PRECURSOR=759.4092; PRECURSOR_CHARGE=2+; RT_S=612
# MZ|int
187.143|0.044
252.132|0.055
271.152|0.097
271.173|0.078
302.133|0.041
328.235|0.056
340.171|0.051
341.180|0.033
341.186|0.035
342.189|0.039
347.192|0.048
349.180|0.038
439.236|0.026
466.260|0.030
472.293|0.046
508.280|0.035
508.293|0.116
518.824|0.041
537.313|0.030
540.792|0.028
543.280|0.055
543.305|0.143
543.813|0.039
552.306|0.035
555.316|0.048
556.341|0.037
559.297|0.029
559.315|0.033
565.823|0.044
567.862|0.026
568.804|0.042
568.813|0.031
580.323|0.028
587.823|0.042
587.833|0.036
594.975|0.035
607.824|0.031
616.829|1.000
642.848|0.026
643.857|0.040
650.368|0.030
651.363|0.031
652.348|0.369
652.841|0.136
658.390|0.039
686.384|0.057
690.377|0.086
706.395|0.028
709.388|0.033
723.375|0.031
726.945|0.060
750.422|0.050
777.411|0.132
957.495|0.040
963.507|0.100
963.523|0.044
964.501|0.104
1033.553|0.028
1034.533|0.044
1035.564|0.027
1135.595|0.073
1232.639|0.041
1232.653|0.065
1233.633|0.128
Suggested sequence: TLAPTASVSGSKAKAE (confidence 99%)
PTMs: none
Elemental formula: C64H112N18O24
Monoisotopic mass: 1516.8097 Da
Bonds covered: 8 of 15
Protein: Reticulon-2 (Rtn2, O70622)
Protein positions: 456-471
Observed mass: 1516.804 Da
Residues the ladder does not order: T1-L2, T5-A6, S7-V8, G10-A13, A15-E16
Fragment assignments: a2+ 187.143, int KAK 328.235, int APTA 341.180, y3+ 347.192, b5-H2O+ 466.260, int PTASVS 543.280, b6+ 555.316, y12-H2O++ 559.297, y13-H2O++ 607.824, y13++ 616.829, b14++ 650.368, y14++ 652.348, y7+ 690.377, y8+ 777.411, y10+ 963.507, y12+ 1135.595, y13+ 1232.653

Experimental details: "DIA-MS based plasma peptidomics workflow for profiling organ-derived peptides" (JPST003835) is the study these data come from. The biological source of the sample is Mus musculus. Conditions of this sample: material: muscle; extract: endogenous peptide extract. Proteolytic digestion was not part of the sample preparation. Instrument of acquisition: timsTOF HT.